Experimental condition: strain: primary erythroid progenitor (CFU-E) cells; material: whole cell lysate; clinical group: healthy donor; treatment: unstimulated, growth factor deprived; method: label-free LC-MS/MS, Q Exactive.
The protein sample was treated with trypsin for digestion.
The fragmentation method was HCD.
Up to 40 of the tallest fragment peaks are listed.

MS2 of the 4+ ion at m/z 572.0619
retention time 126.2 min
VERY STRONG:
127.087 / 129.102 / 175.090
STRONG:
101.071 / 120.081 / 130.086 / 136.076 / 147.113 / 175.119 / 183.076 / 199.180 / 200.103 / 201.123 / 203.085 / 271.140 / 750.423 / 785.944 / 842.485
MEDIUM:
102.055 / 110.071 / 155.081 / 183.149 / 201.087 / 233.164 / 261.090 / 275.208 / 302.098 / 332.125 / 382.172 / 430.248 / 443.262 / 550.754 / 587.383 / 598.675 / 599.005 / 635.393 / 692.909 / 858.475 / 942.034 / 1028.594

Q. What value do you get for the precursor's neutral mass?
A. (m/z − 1.00728) × 4 = 2284.218 Da.

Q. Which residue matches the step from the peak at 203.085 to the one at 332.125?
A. Here the gap is 129.040, a match for glutamate (E) with its residue mass of 129.043.

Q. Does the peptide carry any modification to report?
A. Nope.

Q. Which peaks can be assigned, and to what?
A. 101.071 (imm(Q)) | 102.055 (imm(E)) | 129.102 (y1-H2O) | 130.086 (y1-NH3) | 147.113 (y1) | 175.090 (a2) | 203.085 (b2) | 271.140 (AAQ internal) | 275.208 (y2) | 302.098 (ADD internal) | 332.125 (b3) | 587.383 (y5) | 635.393 (y11^2+) | 692.909 (y12^2+) | 750.423 (y13^2+) | 785.944 (y14^2+) | 842.485 (y15^2+) | 942.034 (y17^2+) | 1028.594 (y9)

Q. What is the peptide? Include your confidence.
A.
- AMEAAQLADDLKAQLELAQKK [0.99]

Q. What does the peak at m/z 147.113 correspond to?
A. m/z 147.113, ion y1, the last residue (K), charge 1+.

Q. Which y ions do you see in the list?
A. y1, y2, y5, y9, y11, y12, y13, y14, y15 and y17.

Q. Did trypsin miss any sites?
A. 2 left uncut: after K12 and K20.